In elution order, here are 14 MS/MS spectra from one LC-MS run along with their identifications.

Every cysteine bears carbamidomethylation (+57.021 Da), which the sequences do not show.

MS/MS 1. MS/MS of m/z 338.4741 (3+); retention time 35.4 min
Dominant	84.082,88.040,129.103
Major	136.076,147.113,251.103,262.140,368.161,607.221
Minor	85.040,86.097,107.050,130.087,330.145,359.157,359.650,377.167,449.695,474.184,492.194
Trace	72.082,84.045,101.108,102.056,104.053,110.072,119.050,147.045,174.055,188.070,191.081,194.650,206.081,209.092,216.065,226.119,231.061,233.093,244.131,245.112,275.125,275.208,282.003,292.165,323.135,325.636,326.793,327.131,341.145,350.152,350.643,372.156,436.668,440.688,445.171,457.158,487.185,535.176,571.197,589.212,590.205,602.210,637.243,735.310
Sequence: QEYSEDDK (probable)
Precursor error: +1.9 ppm; Matched intensity: 52%; Bonds covered: 3 of 7
Assigned peaks:
- E-H2O immonium, 84.045
- K-NH3 immonium, 84.082
- D immonium, 88.040
- K immonium, 101.108
- E immonium, 102.056
- y1-H2O, 129.103
- y1-NH3, 130.087
- Y immonium, 136.076
- y1, 147.113
- y2-H2O, 244.131
- y2-NH3, 245.112
- y2, 262.140
- y3-H2O, 359.157
- y3, 377.167
- b5, 637.243

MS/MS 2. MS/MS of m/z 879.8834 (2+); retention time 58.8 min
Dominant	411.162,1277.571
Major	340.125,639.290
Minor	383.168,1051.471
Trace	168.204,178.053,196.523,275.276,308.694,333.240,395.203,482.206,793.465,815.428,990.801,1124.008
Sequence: [Gln->pyro-Glu]-QNNAAPEGEQTTCVEK (probable)
Precursor error: -0.2 ppm; Matched intensity: 79%; Bonds covered: 4 of 15
Assigned peaks:
- b3, 340.125
- a4, 383.168
- b4, 411.162
- b5, 482.206
- y11++, 639.290
- y9, 1051.471
- y11, 1277.571

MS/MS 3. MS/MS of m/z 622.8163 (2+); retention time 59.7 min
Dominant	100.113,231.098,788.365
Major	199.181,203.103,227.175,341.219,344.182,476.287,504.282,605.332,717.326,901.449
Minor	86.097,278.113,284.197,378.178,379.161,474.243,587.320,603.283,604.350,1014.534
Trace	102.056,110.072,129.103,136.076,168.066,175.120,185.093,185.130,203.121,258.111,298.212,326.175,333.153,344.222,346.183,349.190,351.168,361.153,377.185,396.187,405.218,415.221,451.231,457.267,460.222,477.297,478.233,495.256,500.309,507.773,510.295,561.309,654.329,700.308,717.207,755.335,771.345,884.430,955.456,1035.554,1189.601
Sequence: TEILANEQGNR (secure)
Precursor error: +1.9 ppm; Matched intensity: 53%; Bonds covered: 8 of 10
Assigned peaks:
- L/I immonium, 86.097
- E immonium, 102.056
- y1, 175.120
- internal-LA, 185.130
- internal-IL-CO, 199.181
- a2, 203.103
- internal-IL, 227.175
- b2, 231.098
- internal-EQ, 258.111
- internal-ILA, 298.212
- b3-H2O, 326.175
- b3, 344.182
- y3, 346.183
- y8++, 451.231
- b4, 457.267
- y4, 474.243
- y9++, 507.773
- b5-H2O, 510.295
- y5, 603.283
- y6-NH3, 700.308
- y6, 717.326
- y7-NH3, 771.345
- y7, 788.365
- y8-NH3, 884.430
- y8, 901.449
- y9, 1014.534

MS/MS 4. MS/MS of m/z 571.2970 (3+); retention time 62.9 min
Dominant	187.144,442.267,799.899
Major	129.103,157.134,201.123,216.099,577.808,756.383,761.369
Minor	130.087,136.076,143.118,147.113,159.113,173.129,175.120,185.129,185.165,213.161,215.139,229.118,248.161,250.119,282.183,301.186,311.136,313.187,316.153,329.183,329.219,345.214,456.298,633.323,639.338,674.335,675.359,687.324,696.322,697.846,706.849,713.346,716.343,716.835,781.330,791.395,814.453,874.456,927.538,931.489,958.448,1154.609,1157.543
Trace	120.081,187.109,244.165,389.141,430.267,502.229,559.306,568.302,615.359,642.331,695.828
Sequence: ISVEEPSKEDGVPPTK (secure)
Precursor error: +0.9 ppm; Matched intensity: 40%; Bonds covered: 9 of 15
Assigned peaks:
- y1-H2O, 129.103
- y1-NH3, 130.087
- y1, 147.113
- a2, 173.129
- b2, 201.123
- y2, 248.161
- b3-H2O, 282.183
- internal-PSK, 313.187
- internal-SVE, 316.153
- y3, 345.214
- y4, 442.267
- y11++, 577.808
- y12-H2O++, 633.323
- y12++, 642.331
- y13-H2O++, 697.846
- y13++, 706.849
- y14++, 756.383
- y15++, 799.899
- y11, 1154.609

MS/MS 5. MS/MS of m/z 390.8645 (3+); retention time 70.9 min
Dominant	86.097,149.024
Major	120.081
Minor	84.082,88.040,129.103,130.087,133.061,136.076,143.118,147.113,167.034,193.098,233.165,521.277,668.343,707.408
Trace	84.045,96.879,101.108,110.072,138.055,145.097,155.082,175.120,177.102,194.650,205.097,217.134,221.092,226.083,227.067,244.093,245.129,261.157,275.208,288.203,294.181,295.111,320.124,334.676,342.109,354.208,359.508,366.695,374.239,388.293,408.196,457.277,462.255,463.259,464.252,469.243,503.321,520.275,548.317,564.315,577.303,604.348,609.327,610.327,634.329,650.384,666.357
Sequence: DQGYGFDIKK (secure)
Precursor error: -0.0 ppm; Matched intensity: 47%; Bonds covered: 7 of 9
Assigned peaks:
- Q-NH3 immonium, 84.045
- K-NH3 immonium, 84.082
- L/I immonium, 86.097
- a1, 88.040
- K immonium, 101.108
- F immonium, 120.081
- y1-H2O, 129.103
- y1-NH3, 130.087
- Y immonium, 136.076
- y1, 147.113
- y3++, 194.650
- b2-H2O, 226.083
- b2-NH3, 227.067
- b2, 244.093
- y2, 275.208
- internal-GFD, 320.124
- y6++, 354.208
- y3, 388.293
- y8++, 464.252
- y4, 503.321
- y5, 650.384
- y6, 707.408

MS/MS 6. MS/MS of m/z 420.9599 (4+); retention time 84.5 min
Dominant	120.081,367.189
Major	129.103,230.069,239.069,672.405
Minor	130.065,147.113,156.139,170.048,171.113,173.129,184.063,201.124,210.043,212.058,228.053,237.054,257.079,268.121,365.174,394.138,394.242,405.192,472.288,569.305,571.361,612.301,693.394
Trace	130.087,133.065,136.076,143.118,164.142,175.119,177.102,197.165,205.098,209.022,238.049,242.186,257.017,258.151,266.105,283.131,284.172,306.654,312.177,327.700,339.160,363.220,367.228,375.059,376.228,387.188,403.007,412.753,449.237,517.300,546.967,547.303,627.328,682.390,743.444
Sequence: RTM[Oxidation]FNEGFLGDLHK (probable)
Precursor error: +0.9 ppm; Matched intensity: 21%; Bonds covered: 5 of 13
Assigned peaks:
- F immonium, 120.081
- y1-H2O, 129.103
- y1-NH3, 130.087
- y1, 147.113
- b4-NH3++, 268.121
- y2, 284.172
- b3, 405.192
- y5, 569.305
- y6, 682.390

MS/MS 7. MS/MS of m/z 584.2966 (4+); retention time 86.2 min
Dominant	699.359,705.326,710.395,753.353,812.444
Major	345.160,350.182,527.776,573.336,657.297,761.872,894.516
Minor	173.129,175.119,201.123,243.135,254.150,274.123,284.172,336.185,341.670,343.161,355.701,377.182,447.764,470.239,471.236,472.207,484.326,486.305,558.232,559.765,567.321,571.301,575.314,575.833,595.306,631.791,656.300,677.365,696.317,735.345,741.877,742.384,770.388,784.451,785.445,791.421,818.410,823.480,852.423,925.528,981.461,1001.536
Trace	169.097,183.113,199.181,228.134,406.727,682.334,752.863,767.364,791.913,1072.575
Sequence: WREVQIIFSGHEVPGEGEHK (secure)
Precursor error: +0.9 ppm; Matched intensity: 50%; Bonds covered: 12 of 19
Assigned peaks:
- internal-VQ, 228.134
- internal-VPG, 254.150
- y2, 284.172
- b5-NH3++, 341.670
- b5++, 350.182
- y7++, 377.182
- b6++, 406.727
- y4, 470.239
- y10++, 559.765
- b4, 571.301
- y12++, 631.791
- y6, 656.300
- b11++, 677.365
- b5-NH3, 682.334
- y13-H2O++, 696.317
- b5, 699.359
- y13++, 705.326
- y7-H2O, 735.345
- b12++, 741.877
- b12++ 13C, 742.384
- y14-H2O++, 752.863
- y7, 753.353
- y14++, 761.872
- a6, 784.451
- b13++, 791.421
- b6, 812.444
- y15++, 818.410
- y8, 852.423
- b7, 925.528
- y9, 981.461

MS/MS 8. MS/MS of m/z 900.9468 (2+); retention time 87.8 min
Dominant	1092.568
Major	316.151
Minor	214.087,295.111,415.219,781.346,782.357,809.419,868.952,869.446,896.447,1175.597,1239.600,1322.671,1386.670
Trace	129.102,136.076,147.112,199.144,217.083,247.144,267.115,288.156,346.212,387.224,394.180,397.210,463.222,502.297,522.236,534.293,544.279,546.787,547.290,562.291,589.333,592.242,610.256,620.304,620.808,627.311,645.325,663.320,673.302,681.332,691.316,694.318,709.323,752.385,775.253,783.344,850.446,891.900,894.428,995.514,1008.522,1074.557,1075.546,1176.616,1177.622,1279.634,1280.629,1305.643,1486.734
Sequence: TDVVFM[Oxidation]PVSGYSGANLK (secure)
Precursor error: +1.5 ppm; Matched intensity: 71%; Bonds covered: 12 of 16
Assigned peaks:
- y1-H2O, 129.102
- Y immonium, 136.076
- y1, 147.112
- internal-VV, 199.144
- b2, 217.083
- internal-VF, 247.144
- internal-FM[Oxidation]-CO, 267.115
- a3, 288.156
- internal-FM[Oxidation], 295.111
- b3, 316.151
- internal-VVF, 346.212
- a4, 387.224
- internal-VFM[Oxidation], 394.180
- b4-H2O, 397.210
- b4, 415.219
- y5, 502.297
- a5, 534.293
- b5-H2O, 544.279
- y11++, 546.787
- b5, 562.291
- y6, 589.333
- y12++, 620.304
- y12++ 13C, 620.808
- b6-CH4SO, 645.325
- b6-H2O, 691.316
- b6, 709.323
- y7, 752.385
- y8, 809.419
- y9, 896.447
- y10, 995.514
- y11-H2O, 1074.557
- y11-NH3, 1075.546
- y11, 1092.568
- y12, 1239.600
- y13-CH4SO, 1322.671
- y13, 1386.670

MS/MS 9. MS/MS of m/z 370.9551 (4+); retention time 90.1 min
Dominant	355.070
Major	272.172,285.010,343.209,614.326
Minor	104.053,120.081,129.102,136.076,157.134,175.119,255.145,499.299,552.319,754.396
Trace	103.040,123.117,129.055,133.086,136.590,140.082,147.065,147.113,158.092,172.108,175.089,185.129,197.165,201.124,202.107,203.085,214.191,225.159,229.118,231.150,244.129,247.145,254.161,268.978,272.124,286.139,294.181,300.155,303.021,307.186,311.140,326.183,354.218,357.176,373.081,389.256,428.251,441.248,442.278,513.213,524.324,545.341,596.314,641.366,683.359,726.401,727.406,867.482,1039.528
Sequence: KIFYMAIDGVAPR (secure)
Precursor error: +0.3 ppm; Matched intensity: 65%; Bonds covered: 10 of 12
Assigned peaks:
- M immonium, 104.053
- F immonium, 120.081
- Y immonium, 136.076
- y2++, 136.590
- internal-AI-CO, 157.134
- y1-NH3, 158.092
- y3++, 172.108
- internal-MA-CO, 175.089
- y1, 175.119
- internal-AI, 185.129
- internal-ID-CO, 201.124
- internal-MA, 203.085
- a2, 214.191
- b2-NH3, 225.159
- internal-ID, 229.118
- y2-H2O, 254.161
- y2-NH3, 255.145
- internal-DGV, 272.124
- y2, 272.172
- internal-IDG, 286.139
- internal-AID, 300.155
- internal-FY, 311.140
- y3-NH3, 326.183
- y3, 343.209
- internal-AIDG, 357.176
- b3, 389.256
- y4, 442.278
- y5, 499.299
- internal-FYMA, 513.213
- a4, 524.324
- b4, 552.319
- y6-H2O, 596.314
- y6, 614.326
- b5, 683.359
- a6, 726.401
- y7, 727.406
- b6, 754.396
- b7, 867.482
- b9, 1039.528

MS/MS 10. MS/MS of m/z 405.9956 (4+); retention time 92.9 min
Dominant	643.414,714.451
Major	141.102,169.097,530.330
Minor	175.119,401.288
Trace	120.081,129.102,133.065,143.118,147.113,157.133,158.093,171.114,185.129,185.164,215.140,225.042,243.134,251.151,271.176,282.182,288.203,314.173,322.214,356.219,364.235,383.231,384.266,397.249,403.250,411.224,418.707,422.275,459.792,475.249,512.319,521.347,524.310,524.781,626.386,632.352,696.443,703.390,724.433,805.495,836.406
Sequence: LHIPGGGALGNLVFKK (probable)
Precursor error: +1.3 ppm; Matched intensity: 7%; Bonds covered: 8 of 15
Assigned peaks:
- F immonium, 120.081
- y1-H2O, 129.102
- y1, 147.113
- b2, 251.151
- b3, 364.235
- y7++, 403.250
- y3, 422.275
- y8++, 459.792
- y4, 521.347
- b7, 632.352
- b8, 703.390
- y7, 805.495

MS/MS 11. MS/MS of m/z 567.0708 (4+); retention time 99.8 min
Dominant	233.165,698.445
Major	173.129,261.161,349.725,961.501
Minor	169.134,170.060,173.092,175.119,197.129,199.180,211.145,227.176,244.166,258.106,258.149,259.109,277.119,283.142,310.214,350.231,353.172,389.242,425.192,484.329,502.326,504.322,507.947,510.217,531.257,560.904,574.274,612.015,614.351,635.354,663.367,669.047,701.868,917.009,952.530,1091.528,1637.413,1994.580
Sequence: LFTAIM[Oxidation]NFKKDEIPVLLEK (probable)
Precursor error: +2.2 ppm; Matched intensity: 41%; Bonds covered: 6 of 18
Assigned peaks:
- a2, 233.165
- y2-H2O, 258.149
- b2, 261.161
- internal-IPV, 310.214
- y6++, 349.725
- y3, 389.242
- y4, 502.326
- y16+++, 635.354
- y17+++, 669.047
- y6, 698.445
- y15++, 917.009
- y16++, 952.530

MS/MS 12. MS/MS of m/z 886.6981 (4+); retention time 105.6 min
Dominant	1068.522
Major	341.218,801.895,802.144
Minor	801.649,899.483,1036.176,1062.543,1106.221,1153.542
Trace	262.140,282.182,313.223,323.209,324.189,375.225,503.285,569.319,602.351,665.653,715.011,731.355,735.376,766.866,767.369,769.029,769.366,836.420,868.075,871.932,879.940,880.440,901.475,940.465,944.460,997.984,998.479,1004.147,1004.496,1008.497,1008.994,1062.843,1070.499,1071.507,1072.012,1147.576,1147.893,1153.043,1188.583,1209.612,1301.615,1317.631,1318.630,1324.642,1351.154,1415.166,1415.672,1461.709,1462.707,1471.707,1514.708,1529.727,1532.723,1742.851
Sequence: NLIPPAFRPLMYDEQSPIHDFYPAEVQLDK (secure)
Precursor error: +2.5 ppm; Matched intensity: 70%; Bonds covered: 15 of 29
Assigned peaks:
- y2, 262.140
- a3, 313.223
- b3-H2O, 323.209
- b3-NH3, 324.189
- b3, 341.218
- y3, 375.225
- y4, 503.285
- internal-PPAFR, 569.319
- y5, 602.351
- y12++, 731.355
- y27++++, 801.649
- y27++++ 13C, 801.895
- y27++++ 13C2, 802.144
- y14++, 836.420
- y15++, 879.940
- y15++ 13C, 880.440
- y8, 899.483
- y17++, 1008.497
- y17++ 13C, 1008.994
- y26+++, 1036.176
- y9, 1062.543
- y27+++, 1068.522
- y28+++, 1106.221
- y10, 1209.612
- y11, 1324.642
- y12, 1461.709
- b25-H2O++, 1462.707
- b25++, 1471.707

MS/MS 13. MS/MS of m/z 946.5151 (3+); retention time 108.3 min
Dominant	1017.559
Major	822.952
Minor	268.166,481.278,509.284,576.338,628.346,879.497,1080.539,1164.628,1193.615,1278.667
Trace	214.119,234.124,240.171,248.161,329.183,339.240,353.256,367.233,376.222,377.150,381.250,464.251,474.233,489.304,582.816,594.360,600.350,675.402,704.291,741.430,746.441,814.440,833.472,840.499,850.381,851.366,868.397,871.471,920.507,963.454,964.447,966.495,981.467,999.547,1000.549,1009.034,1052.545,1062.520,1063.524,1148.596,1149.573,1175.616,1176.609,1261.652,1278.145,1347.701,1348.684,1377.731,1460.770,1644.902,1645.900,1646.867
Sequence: GGLTYNDFLVLPGLVNFPSSAVSLQTK (probable)
Precursor error: +7.9 ppm; Matched intensity: 85%; Bonds covered: 18 of 26
Assigned peaks:
- internal-VN, 214.119
- y2, 248.161
- internal-LPG, 268.166
- b4, 329.183
- internal-VLPG, 367.233
- y3, 376.222
- internal-LPGL, 381.250
- b5-H2O, 474.233
- internal-PGLVN, 481.278
- y4, 489.304
- y10++, 509.284
- y5, 576.338
- y11++, 582.816
- internal-PGLVNF, 628.346
- y6, 675.402
- b7-NH3, 704.291
- y7, 746.441
- y16-NH3++, 814.440
- y16++, 822.952
- y8, 833.472
- b8-H2O, 850.381
- b8-NH3, 851.366
- b8, 868.397
- y17++, 879.497
- y9, 920.507
- b9-H2O, 963.454
- b9-NH3, 964.447
- b9, 981.467
- y10-H2O, 999.547
- y10-H2O 13C, 1000.549
- y10, 1017.559
- a10, 1052.545
- b10-H2O, 1062.520
- b10-NH3, 1063.524
- b10, 1080.539
- y11, 1164.628
- b11-H2O, 1175.616
- b11-NH3, 1176.609
- b11, 1193.615
- y12-NH3, 1261.652
- y12, 1278.667
- b13, 1347.701
- y13, 1377.731
- b14, 1460.770
- y16, 1644.902
- y16 13C, 1645.900

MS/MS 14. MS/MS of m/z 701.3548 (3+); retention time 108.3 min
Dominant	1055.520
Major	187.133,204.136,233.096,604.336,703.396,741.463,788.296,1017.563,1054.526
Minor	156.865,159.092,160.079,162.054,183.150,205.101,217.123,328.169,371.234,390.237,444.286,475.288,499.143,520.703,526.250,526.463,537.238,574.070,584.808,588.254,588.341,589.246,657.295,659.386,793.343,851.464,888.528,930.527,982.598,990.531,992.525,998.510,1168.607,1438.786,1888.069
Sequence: M[Oxidation]SSFGDFIALSNIVDVATAK (probable)
Precursor error: +1.1 ppm; Matched intensity: 18%; Bonds covered: 6 of 19
Assigned peaks:
- y4, 390.237
- y6, 604.336
- y7, 703.396
- b7, 788.296
- y9, 930.527
- y10, 1017.563

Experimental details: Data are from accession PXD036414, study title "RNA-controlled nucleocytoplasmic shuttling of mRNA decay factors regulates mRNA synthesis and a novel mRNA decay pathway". Species: Saccharomyces cerevisiae. Sample conditions: treatment: anti-FLAG pull-down (bait Xrn1-FLAG); extract: SDS-PAGE in-gel tryptic digest. The protease used was trypsin. Instrument and fragmentation method: Q Exactive, HCD.